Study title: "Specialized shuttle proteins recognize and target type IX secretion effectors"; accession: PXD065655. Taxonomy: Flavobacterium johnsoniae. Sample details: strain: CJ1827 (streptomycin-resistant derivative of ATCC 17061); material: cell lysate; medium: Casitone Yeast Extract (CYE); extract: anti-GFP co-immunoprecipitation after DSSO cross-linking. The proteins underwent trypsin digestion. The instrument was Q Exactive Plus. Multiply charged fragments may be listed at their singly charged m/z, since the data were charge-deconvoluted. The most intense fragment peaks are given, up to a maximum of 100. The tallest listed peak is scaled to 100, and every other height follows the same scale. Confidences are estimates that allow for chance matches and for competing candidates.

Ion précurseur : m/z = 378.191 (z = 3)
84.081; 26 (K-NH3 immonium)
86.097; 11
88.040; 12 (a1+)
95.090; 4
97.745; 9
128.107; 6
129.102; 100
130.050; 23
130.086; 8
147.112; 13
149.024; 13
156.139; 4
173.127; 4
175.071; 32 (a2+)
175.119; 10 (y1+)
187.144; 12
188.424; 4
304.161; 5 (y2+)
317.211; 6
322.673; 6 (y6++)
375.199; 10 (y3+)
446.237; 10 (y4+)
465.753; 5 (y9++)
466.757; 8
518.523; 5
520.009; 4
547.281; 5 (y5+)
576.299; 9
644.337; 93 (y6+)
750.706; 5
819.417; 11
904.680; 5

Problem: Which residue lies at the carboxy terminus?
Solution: Arginine, i.e. R.

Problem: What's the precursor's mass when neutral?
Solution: It comes to 1131.551 Da, via (m/z − 1.00728) × 3.

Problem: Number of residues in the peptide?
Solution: The peptide is 11 residues long.

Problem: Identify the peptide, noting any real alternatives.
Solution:
1. DSGTKPTAAER	99%

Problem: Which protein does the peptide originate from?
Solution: DUF4890 domain-containing protein (SAMN05444388_11378, A0A1M5UB15), residues 83 to 93.